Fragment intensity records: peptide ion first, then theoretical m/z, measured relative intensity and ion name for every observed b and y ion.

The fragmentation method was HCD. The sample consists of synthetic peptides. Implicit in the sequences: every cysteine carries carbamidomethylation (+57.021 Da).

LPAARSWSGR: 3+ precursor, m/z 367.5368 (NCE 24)
175.12: 1 y1
211.14: 2 b2
232.14: 1 y2
319.17: 1 y3
374.70: 1 y6(2+)
410.21: 10 y7(2+)
445.73: 56 y8(2+)
494.26: 100 y9(2+)
592.28: 1 y5

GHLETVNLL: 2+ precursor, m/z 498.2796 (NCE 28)
132.10: 24 y1
195.09: 8 b2
245.19: 19 y2
269.63: 1 b5(2+)
308.17: 8 b3
319.17: 6 b6(2+)
359.23: 2 y3
376.19: 6 b7(2+)
432.73: 5 b8(2+)
437.21: 11 b4
538.26: 25 b5
637.33: 31 b6
751.37: 100 b7
864.46: 23 b8

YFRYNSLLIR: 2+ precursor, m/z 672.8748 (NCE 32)
175.12: 100 y1
288.20: 9 y2
311.14: 13 b2
401.29: 8 y3
416.19: 4 b6(2+)
467.24: 17 b3
472.73: 4 b7(2+)
514.37: 7 y4
517.81: 11 y8(2+)
529.28: 2 b8(2+)
585.82: 1 b9(2+)
591.34: 7 y9(2+)
601.40: 13 y5
630.30: 2 b4
715.45: 23 y6
744.35: 5 b5
831.38: 14 b6
878.51: 49 y7
944.46: 31 b7
1034.61: 1 y8
1057.55: 49 b8
1170.63: 25 b9

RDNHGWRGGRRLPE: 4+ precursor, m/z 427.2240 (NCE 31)
148.06: 53 y1
245.11: 25 y2
262.12: 13 b4(2+)
272.14: 29 b2
290.63: 6 b5(2+)
358.20: 5 y3
376.21: 5 y9(3+)
386.18: 24 b3
392.72: 7 y7(2+)
395.22: 100 y10(3+)
398.20: 4 b10(3+)
440.91: 10 y11(3+)
450.23: 8 b11(3+)
478.92: 48 y12(3+)
487.93: 5 b12(3+)
514.30: 16 y4
517.26: 13 y13(3+)
563.82: 5 y9(2+)
592.33: 6 y10(2+)

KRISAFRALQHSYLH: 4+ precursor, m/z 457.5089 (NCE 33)
156.08: 100 y1
186.12: 1 b5(3+)
269.16: 11 y2
285.20: 1 b2
328.66: 6 y5(2+)
391.24: 2 b10(3+)
430.27: 3 b7(2+)
432.22: 5 y3
436.93: 6 b11(3+)
465.79: 3 b8(2+)
465.94: 10 b12(3+)
484.75: 1 y8(2+)
485.32: 2 b4
519.26: 14 y4
522.33: 15 b9(2+)
556.36: 1 b5
557.99: 1 b14(3+)
586.36: 51 b10(2+)
654.89: 5 b11(2+)
656.32: 2 y5
698.40: 3 b12(2+)
715.37: 1 y12(2+)
779.93: 1 b13(2+)

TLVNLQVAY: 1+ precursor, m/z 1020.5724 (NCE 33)
182.08: 11 y1
215.14: 100 b2
253.12: 12 y2
314.21: 42 b3
352.19: 3 y3
428.25: 60 b4
480.25: 4 y4
541.33: 59 b5
593.33: 2 y5
669.39: 11 b6
768.46: 5 b7
839.50: 1 b8

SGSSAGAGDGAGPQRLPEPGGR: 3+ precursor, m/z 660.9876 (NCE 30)
145.06: 7 b2
175.12: 5 y1
232.09: 6 b3
232.14: 1 y2
319.12: 3 b4
386.21: 7 y4
390.16: 6 b5
447.18: 2 b6
515.26: 3 y5
518.22: 3 b7
553.81: 4 y10(2+)
582.32: 6 y11(2+)
612.31: 6 y6
617.84: 3 y12(2+)
646.35: 31 y13(2+)
703.86: 7 y14(2+)
732.37: 48 y15(2+)
767.89: 22 y16(2+)
796.40: 100 y17(2+)
798.37: 2 b18(2+)
831.92: 33 y18(2+)
875.43: 17 y19(2+)
918.95: 3 y20(2+)

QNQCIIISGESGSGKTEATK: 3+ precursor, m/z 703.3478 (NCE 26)
147.11: 4 y1
243.11: 13 b2
248.16: 2 y2
319.20: 3 y3
371.17: 12 b3
439.73: 1 y9(2+)
483.25: 12 y10(2+)
531.20: 2 b4
547.77: 2 y11(2+)
549.29: 2 y5
576.28: 14 y12(2+)
619.80: 57 y13(2+)
644.28: 4 b5
676.34: 77 y14(2+)
732.88: 100 y15(2+)
734.40: 2 y7
757.37: 7 b6
789.42: 41 y16(2+)
821.44: 5 y8
869.44: 39 y17(2+)
870.45: 16 b7
878.46: 7 y9
933.47: 22 y18(2+)
965.49: 8 y10
990.49: 5 y19(2+)
1151.55: 4 y12
1238.59: 9 y13
1351.67: 1 y14

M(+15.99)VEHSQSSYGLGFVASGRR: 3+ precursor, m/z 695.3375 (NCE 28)
175.12: 17 y1
247.11: 32 b2
376.15: 26 b3
396.73: 4 y7(2+)
513.21: 7 b4
600.24: 4 b5
635.34: 6 y12(2+)
646.78: 5 b12(2+)
678.85: 16 y13(2+)
742.88: 56 y14(2+)
786.40: 94 y15(2+)
805.37: 5 b15(2+)
854.93: 100 y16(2+)
919.45: 71 y17(2+)
968.98: 29 y18(2+)

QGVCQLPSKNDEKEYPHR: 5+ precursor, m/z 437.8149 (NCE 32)
175.12: 58 y1
186.09: 6 b2
205.12: 15 y3(2+)
285.16: 25 b3
286.65: 10 y4(2+)
312.18: 19 y2
351.17: 10 y5(2+)
409.23: 100 y3
415.22: 9 y6(2+)
445.19: 15 b4
468.23: 9 y11(3+)
479.74: 11 y7(2+)
500.58: 41 y12(3+)
537.25: 9 y8(2+)
538.27: 4 y13(3+)
572.29: 58 y4
573.24: 9 b5
594.28: 25 y9(2+)
658.32: 22 y10(2+)
701.34: 51 y5
701.84: 43 y11(2+)
750.37: 15 y12(2+)
806.91: 5 y13(2+)
829.43: 14 y6
958.47: 5 y7
1073.50: 8 y8
1187.54: 8 y9

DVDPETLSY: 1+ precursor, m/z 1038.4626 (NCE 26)
215.10: 1 b2
269.11: 5 y2
330.13: 6 b3
382.20: 1 y3
427.18: 5 b4
483.24: 5 y4
657.27: 34 b6
709.34: 62 y6
770.36: 100 b7
824.37: 7 y7
857.39: 39 b8

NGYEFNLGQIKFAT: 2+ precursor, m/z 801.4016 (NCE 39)
120.07: 14 y1
172.07: 87 b2
191.10: 7 y2
335.14: 100 b3
338.17: 4 y3
464.18: 12 b4
466.27: 36 y4
579.35: 6 y5
611.25: 2 b5
725.29: 1 b6
764.43: 3 y7
838.37: 2 b7
877.51: 1 y8
991.56: 2 y9
1023.45: 1 b9
1138.63: 1 y10

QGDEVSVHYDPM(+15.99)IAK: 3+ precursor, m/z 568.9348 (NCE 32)
147.11: 38 y1
186.09: 5 b2
218.15: 32 y2
331.23: 7 y3
495.74: 90 y8(2+)
545.27: 21 y9(2+)
575.32: 100 y5
588.79: 75 y10(2+)
638.32: 34 y11(2+)
690.35: 19 y6
702.85: 5 y12(2+)
760.36: 5 y13(2+)
788.87: 13 y14(2+)
853.41: 46 y7
990.47: 22 y8